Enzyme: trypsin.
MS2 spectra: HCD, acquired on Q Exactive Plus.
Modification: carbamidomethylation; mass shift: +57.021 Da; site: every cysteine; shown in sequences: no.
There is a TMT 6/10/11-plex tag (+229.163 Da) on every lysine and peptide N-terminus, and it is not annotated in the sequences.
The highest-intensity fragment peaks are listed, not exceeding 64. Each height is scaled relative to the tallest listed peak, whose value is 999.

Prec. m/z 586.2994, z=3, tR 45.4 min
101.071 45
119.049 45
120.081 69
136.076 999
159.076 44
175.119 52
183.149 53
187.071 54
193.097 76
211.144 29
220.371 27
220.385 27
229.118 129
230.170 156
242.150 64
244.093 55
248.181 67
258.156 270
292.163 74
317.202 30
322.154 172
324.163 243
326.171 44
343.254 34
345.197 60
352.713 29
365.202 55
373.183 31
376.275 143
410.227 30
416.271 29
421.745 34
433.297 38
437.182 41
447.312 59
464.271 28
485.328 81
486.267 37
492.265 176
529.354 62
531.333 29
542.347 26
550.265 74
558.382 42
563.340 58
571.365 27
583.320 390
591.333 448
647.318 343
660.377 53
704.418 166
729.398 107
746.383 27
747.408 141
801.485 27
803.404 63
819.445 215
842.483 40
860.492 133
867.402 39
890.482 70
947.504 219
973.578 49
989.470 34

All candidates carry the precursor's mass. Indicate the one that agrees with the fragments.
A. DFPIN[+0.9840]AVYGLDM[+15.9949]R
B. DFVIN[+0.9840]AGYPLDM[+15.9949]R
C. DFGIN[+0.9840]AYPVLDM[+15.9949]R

Answer: B

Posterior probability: 0.99
Fragment annotation:
| m/z | ion |
|---|---|
| 120.081 | imm F |
| 136.076 | imm Y |
| 159.076 | int(N[+0.9840]A-CO) |
| 175.119 | y1 |
| 183.149 | int(PL-CO) |
| 187.071 | int(N[+0.9840]A) |
| 211.144 | int(PL) |
| 229.118 | int(IN[+0.9840]) |
| 230.170 | tag ion |
| 244.093 | int(N[+0.9840]AG) |
| 258.156 | y2-CH4SO |
| 292.163 | y5-CH4SO++ |
| 317.202 | a1 |
| 322.154 | y2 |
| 324.163 | y5++ |
| 326.171 | int(PLD) |
| 345.197 | b1 |
| 373.183 | y3-CH4SO |
| 437.182 | y3 |
| 464.271 | a2 |
| 486.267 | y4-CH4SO |
| 492.265 | b2 |
| 550.265 | y4 |
| 563.340 | a3 |
| 583.320 | y5-CH4SO |
| 591.333 | b3 |
| 647.318 | y5 |
| 704.418 | b4 |
| 746.383 | y6-CH4SO |
| 803.404 | y7-CH4SO |
| 819.445 | b5 |
| 867.402 | y7 |
| 890.482 | b6 |
| 947.504 | b7 |
| 989.470 | y9-CH4SO |